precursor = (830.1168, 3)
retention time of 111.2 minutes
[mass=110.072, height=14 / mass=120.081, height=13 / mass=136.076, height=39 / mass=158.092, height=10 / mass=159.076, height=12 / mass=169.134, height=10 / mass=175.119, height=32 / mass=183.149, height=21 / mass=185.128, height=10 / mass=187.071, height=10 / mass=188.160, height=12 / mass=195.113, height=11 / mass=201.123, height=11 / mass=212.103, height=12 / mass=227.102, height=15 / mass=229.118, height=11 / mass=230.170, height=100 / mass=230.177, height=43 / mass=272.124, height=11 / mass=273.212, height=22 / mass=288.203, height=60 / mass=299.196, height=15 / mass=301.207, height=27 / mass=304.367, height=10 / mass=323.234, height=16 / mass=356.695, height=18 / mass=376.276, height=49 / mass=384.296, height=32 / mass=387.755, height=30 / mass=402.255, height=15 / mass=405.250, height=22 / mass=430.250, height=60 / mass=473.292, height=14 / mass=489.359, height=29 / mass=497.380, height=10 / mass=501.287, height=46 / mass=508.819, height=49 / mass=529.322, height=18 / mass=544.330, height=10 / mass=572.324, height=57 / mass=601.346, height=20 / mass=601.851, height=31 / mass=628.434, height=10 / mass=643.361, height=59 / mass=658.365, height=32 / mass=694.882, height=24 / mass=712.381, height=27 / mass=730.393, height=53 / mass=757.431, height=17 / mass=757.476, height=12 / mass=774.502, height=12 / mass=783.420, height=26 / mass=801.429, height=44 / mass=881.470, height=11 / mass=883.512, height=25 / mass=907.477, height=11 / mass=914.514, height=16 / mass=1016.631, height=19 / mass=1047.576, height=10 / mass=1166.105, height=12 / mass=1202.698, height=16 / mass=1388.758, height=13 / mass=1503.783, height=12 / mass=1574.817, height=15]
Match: [+229.1629]-AEAAASALADADADLEERLK[+229.1629], 0.99
Mods: a TMT 6/10/11-plex tag on the N-terminus and a TMT 6/10/11-plex tag on K20
Molecular formula: C100[13C]8H180N26[15N]2O38
Precursor error: +2.5 ppm
Intensity explained: 64%
Backbone bonds with an ion: 16 of 19
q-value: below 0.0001
From protein: Charged multivesicular body protein 2a (CHMP2A, O43633)
Location: 198-217
Neutral mass: 2487.329 Da
Fragment annotation: {"159.076": "int. AS", "185.128": "int. AL", "187.071": "int. AD", "201.123": "int. DL-28", "229.118": "int. DL", "230.170": "intact tag", "272.124": "int. EAA", "273.212": "a(1)", "301.207": "b(1)", "323.234": "y(3)^2+", "376.276": "y(1)", "387.755": "y(4)^2+", "402.255": "a(2)", "430.250": "b(2)", "473.292": "a(3)", "489.359": "y(2)", "501.287": "b(3)", "508.819": "y(6)^2+", "544.330": "a(4)", "572.324": "b(4)", "601.851": "y(8)^2+", "628.434": "y(3)-17", "643.361": "b(5)", "694.882": "y(10)^2+", "712.381": "b(6)-18", "730.393": "b(6)", "757.476": "y(4)-17", "774.502": "y(4)", "783.420": "b(7)-18", "801.429": "b(7)", "914.514": "b(8)", "1016.631": "y(6)", "1202.698": "y(8)", "1388.758": "y(10)", "1503.783": "y(11)", "1574.817": "y(12)"}

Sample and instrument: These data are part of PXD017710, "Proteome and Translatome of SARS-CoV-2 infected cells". Sample: Homo sapiens. The sample: run type: fraction series; material: cells; fraction: 2. The protease used was trypsin. These are HCD spectra acquired on Q Exactive HF.